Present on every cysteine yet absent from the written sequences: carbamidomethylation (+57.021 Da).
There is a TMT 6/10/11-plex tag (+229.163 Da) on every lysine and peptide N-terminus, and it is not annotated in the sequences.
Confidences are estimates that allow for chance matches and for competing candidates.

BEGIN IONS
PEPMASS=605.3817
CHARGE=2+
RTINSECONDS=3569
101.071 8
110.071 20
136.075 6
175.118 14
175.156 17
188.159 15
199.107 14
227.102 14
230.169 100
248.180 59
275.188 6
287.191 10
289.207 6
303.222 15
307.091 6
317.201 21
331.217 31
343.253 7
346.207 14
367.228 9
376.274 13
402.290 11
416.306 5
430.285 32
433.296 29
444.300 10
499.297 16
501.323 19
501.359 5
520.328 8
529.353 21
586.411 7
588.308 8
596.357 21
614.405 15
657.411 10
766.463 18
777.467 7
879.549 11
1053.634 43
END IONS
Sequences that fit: {"LSFSLGK": "very weak, 30%", "LASYLGK": "very weak, 15%", "GTIYIGK": "very weak, 10%"}
Another sequence also explains some of the peaks.
Explained peaks under the best match: 230.169 tag ion, 430.285 b(2), 433.296 y(2), 529.353 y(3)-NH3, 376.274 y(1), 402.290 a(2), 343.253 b(1), 777.467 b(5)

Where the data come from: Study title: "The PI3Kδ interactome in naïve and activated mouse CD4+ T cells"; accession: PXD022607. Sample: Mus musculus. Conditions of this sample: material: CD4+ T cell blasts; extract: streptavidin affinity purification; mixed: p110δ-AviTag vs control pull-down, unstimulated vs TCR-stimulated. Cleavage enzyme: trypsin. Run on Q Exactive Plus, fragmented with HCD.